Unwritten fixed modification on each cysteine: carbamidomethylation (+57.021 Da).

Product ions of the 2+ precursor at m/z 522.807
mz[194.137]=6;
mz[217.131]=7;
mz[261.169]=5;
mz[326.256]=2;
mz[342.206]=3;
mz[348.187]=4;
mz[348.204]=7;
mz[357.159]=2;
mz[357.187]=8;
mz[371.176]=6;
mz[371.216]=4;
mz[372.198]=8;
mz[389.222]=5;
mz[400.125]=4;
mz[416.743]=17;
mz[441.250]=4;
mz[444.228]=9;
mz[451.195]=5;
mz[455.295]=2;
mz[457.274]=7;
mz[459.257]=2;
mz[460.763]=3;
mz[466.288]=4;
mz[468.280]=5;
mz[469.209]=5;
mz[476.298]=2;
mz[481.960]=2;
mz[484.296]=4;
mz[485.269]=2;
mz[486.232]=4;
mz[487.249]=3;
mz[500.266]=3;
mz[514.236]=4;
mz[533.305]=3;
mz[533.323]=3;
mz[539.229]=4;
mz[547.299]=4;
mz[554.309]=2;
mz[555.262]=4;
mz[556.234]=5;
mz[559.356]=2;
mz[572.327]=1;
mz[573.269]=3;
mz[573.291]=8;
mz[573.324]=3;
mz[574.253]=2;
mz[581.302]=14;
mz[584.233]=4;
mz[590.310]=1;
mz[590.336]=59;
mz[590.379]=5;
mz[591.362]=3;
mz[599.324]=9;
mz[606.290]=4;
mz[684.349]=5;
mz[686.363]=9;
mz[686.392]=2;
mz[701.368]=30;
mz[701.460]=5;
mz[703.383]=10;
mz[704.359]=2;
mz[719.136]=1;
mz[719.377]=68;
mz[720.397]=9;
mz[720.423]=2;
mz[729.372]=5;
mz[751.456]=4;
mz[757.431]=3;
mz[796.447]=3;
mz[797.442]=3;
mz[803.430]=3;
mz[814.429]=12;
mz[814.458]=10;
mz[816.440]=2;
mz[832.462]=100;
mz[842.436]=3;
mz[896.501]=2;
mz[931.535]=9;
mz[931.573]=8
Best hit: LVIEGGKNSK, probability 99%
PTMs: none | Molecular formula: C45H81N13O15 | Calculated monoisotopic mass: 1043.5975 Da | Explained intensity: 50% | Bonds covered: 6 of 9 | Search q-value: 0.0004
Identified fragments: 342.21 -> internal VIE; 348.19 -> y3+; 441.25 -> b9-NH3++; 455.30 -> b4+; 459.26 -> y4-NH3+; 533.31 -> y5+; 572.33 -> y6-H2O+; 573.29 -> y6-NH3+; 590.34 -> y6+; 701.37 -> y7-H2O+; 719.38 -> y7+; 814.43 -> y8-H2O+; 832.46 -> y8+; 931.54 -> y9+

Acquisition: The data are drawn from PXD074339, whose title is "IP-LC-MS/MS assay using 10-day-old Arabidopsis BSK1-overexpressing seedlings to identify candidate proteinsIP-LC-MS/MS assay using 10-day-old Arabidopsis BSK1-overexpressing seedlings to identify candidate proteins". Origin (species): Arabidopsis thaliana. Conditions of this sample: material: seedlings; time: 10 days; extract: anti-GFP immunoprecipitation. The sample was digested using trypsin. Instrument: timsTOF Pro (fragmentation by CID).